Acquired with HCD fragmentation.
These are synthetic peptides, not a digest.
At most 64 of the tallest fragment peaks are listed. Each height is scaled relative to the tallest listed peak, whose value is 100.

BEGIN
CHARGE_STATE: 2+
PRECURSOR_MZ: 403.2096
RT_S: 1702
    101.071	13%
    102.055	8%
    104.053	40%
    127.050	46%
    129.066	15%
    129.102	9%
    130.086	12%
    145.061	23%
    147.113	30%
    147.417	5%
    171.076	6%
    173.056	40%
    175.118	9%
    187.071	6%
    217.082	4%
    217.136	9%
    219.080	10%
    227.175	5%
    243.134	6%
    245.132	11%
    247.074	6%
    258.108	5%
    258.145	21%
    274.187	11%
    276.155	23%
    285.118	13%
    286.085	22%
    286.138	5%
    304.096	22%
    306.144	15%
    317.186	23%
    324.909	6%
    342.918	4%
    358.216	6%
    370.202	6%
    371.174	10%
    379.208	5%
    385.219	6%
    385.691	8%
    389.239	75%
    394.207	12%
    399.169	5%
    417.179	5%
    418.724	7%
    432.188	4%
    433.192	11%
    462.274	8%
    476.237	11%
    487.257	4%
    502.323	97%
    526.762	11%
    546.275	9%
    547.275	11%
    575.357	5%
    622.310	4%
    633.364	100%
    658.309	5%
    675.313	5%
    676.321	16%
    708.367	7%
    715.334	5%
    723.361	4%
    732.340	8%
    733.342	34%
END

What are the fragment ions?
147.113 y1 +K | 276.155 y2 +E | 389.239 y3 +L | 502.323 y4 +L | 633.364 y5 +M | 317.186 y5^2 | 173.056 b2 +GD | 304.096 b3 +M | 417.179 b4 +L | 129.102 y1-18 | 130.086 y1-17 | 258.145 y2-18 | 286.085 b3-18 | 399.169 b4-18 | 145.061 a2 | 394.207 prec-18^2 | 217.136 internal ML-28 | 219.080 internal DM-28 | 227.175 internal LL | 243.134 internal LE | 245.132 internal ML | 247.074 internal DM | 358.216 internal MLL | 487.257 internal MLLE | 102.055 imm. E | 104.053 imm. M

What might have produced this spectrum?
GDMLLEK (almost certain, 98%)

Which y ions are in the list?
y1, y2, y3, y4 and y5.

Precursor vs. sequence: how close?
Using the theoretical m/z of 403.2098, one obtains an error of -0.6 ppm.

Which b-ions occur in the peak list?
b2, b3 and b4.

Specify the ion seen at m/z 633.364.
The identity of the m/z 633.364 peak is y5: the last 5 residues (MLLEK), charge 1+.